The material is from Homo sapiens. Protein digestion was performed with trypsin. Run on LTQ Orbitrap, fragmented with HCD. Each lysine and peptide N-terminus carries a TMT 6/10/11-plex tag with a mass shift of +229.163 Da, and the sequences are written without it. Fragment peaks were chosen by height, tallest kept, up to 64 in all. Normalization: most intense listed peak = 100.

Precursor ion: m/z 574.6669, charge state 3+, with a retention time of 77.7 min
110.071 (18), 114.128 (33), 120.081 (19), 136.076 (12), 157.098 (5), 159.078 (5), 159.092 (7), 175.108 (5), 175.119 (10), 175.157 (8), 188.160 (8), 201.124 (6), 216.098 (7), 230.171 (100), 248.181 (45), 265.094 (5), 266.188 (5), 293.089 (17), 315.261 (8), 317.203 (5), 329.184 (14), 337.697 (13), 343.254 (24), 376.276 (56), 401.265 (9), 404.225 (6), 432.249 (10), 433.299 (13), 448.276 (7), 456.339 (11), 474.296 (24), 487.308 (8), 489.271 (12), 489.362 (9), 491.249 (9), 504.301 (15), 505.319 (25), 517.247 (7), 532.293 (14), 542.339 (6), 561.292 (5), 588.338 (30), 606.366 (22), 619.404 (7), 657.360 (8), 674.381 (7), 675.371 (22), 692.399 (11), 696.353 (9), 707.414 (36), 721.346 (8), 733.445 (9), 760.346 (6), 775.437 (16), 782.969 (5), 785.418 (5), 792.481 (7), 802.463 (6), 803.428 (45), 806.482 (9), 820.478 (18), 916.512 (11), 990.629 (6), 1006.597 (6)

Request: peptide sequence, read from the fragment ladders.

Neutral mass 1720.979 Da (precursor m/z 574.6669, 3+).

Starting from water plus a proton (19.018), the y series reads from the C-terminus:
y1 376.276: +357.258 = K(+229.16)
y2 505.319: +129.043 = E
y3 606.366: +101.047 = T
y4 707.414: +101.048 = T
y5 806.482: +99.068 = V
Between the last y ion and the whole peptide (MH+): 915.50 = a gap, left open

Here is the b series, read from the N-terminus and starting from a proton (1.007):
b1 343.254: +342.247 = L/I with the terminal +229.16
b2 474.296: +131.042 = M
b3 588.338: +114.042 = N
b4 675.371: +87.033 = S
b5 803.428: +128.057 = Q
b6 916.512: +113.084 = L/I

Answer: the peptide is LMNSQLVTTEK, with calculated mass 1720.980 Da. Telling L from I takes more than these masses.

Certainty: 0.99
Annotated peaks:
y1: 376.28
y2: 505.32
y3: 606.37
y4: 707.41
y5: 806.48
b1: 343.25
b2: 474.30
b3: 588.34
b4: 675.37
b5: 803.43
b6: 916.51
y2-H2O: 487.31
b4-H2O: 657.36
b5-H2O: 785.42
a1: 315.26
a5: 775.44
SQL internal: 329.18
intact tag: 230.17